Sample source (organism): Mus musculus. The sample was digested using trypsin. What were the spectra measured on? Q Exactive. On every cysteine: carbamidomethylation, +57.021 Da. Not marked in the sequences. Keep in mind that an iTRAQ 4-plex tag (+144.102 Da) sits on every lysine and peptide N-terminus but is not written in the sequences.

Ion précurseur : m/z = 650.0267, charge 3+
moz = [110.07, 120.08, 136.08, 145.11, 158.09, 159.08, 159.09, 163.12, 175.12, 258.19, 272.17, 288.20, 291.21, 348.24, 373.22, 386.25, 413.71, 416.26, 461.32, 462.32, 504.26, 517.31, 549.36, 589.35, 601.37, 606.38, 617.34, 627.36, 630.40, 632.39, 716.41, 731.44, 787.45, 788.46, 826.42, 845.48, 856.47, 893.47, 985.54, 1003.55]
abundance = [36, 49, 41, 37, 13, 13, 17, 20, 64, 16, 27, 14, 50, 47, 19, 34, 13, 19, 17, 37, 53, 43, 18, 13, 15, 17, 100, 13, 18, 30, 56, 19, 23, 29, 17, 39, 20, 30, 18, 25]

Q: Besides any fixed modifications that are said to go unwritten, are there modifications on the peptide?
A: None.

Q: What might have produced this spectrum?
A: LDMLVASAGTGGTITGIAR
Estimated confidence: 99%
Other candidates: none

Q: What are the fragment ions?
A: cleaved tag (145.11) | y1-NH3 (158.09) | internal AS (159.08) | y1 (175.12) | b1 (258.19) | b2 (373.22) | y4 (416.26) | b3 (504.26) | y5 (517.31) | a4 (589.35) | b4 (617.34) | y6 (630.40) | b5 (716.41) | y7 (731.44) | b6 (787.45) | y8 (788.46) | y9 (845.48) | b7-H2O (856.47) | y11-H2O (985.54) | y11 (1003.55)